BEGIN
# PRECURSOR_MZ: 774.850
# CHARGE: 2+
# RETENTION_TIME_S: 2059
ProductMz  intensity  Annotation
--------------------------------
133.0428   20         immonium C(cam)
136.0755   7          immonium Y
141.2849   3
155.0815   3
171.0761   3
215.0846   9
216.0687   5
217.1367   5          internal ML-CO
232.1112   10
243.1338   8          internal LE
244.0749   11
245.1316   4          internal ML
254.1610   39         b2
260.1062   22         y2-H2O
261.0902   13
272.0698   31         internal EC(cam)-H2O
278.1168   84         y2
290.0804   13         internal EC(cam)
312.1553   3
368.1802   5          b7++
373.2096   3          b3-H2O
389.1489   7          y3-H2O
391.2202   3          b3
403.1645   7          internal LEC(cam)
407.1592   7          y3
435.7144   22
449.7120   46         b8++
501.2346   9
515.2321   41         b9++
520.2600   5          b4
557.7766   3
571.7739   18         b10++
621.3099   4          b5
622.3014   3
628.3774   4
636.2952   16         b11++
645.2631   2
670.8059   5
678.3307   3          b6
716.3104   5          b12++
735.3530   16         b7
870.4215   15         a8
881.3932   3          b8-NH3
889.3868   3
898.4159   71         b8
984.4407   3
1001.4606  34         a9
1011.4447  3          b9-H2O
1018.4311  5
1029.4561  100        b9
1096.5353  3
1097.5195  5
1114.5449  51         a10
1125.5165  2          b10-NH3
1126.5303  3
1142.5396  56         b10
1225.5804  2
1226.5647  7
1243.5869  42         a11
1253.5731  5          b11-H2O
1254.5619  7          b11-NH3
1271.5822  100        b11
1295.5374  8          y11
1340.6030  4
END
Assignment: RPHETGGYMLEC(cam)V
Confidence: 99%
Alternative assignments: none
Mods: carbamidomethylation on C12
Molecular formula: C65H101N19O21S2
Theoretical neutral mass: 1547.6861 Da
Matched intensity: 86%
Cleavages seen: 11 of 12
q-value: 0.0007
From protein: Fibronectin (FN1, P02751)
Residues: 156-168
Species: Homo sapiens
Measured neutral mass: 1547.685 Da
Termini: one end was not made by the enzyme
Stretches of unproven order: R1-P2

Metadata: This one is from Homo sapiens. The study characterizes the extracellular matrix of primary liver cancers (hepatocellular carcinoma and cholangiocarcinoma) by decellularizing tumor and adjacent liver tissue and profiling the matrix proteome, alongside mechanical testing. Tumor and adjacent non-tumor matrix scaffolds from patients were analyzed by label-free proteomics, some with repeat injections. Decellularized ECM scaffolds homogenized, reduced (DTT), alkylated (CAA), deglycosylated (PNGase F), trypsin digested in SDC, C18 stage-tip desalted; nanoLC-MS/MS on ReproSil C18, 90 min gradient, Orbitrap Fusion Lumos, positive mode, DDA with HCD. Digestion: trypsin. Setup: Orbitrap Fusion Lumos, HCD.